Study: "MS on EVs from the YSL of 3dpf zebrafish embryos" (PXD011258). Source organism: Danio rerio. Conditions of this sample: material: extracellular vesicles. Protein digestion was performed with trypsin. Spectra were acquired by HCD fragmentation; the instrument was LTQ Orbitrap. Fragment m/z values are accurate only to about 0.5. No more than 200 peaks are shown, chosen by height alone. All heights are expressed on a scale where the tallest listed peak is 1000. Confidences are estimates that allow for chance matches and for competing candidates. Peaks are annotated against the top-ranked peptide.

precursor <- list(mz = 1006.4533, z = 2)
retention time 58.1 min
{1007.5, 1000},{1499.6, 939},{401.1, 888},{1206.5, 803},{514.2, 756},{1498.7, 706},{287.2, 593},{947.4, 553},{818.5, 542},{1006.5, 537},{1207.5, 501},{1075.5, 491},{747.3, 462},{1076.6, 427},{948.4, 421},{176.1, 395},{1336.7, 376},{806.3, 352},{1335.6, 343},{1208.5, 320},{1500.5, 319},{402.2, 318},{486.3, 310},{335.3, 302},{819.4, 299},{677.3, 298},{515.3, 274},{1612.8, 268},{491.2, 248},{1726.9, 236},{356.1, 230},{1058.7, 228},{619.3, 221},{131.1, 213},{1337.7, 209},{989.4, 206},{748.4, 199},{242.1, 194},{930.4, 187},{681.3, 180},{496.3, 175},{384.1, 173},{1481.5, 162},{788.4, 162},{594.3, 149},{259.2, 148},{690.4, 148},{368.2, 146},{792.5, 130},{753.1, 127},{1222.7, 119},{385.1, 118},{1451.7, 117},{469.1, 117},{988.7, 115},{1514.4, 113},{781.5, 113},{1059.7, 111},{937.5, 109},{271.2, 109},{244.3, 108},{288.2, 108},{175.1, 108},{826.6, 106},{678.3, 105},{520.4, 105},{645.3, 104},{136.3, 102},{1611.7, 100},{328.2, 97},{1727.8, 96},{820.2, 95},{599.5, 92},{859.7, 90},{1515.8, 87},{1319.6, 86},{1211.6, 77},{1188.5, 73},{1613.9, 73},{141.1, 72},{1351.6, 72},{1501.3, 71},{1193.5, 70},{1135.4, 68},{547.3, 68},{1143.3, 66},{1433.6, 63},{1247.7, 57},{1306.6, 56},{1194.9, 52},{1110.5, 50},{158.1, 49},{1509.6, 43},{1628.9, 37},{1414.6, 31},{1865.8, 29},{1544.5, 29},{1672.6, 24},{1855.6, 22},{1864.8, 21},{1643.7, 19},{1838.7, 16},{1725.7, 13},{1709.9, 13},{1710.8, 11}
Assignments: 131.1 a1 | 158.1 y1-NH3 | 175.1 y1 | 259.2 a2 | 287.2 b2 | 335.3 y2 | 384.1 b3-NH3 | 401.1 b3 | 402.2 b3 isotope | 491.2 y4 | 496.3 b4-H2O | 514.2 b4 | 515.3 b4 isotope | 619.3 y5 | 677.3 b5 | 678.3 b5 isotope | 690.4 y6 | 747.3 y7 | 748.4 y7 isotope | 788.4 b6-H2O | 806.3 b6 | 818.5 y8 | 819.4 y8 isotope | 930.4 y9-NH3 | 937.5 b7 | 947.4 y9 | 948.4 y9 isotope | 1075.5 y10 | 1188.5 y11-H2O | 1206.5 y11 | 1207.5 y11 isotope | 1335.6 y12 | 1498.7 y13 | 1611.7 y14 | 1725.7 y15
Candidates, best first:
1. (cam)-TQNIYEMQEAGAQGVC(cam)R | leaning, 70%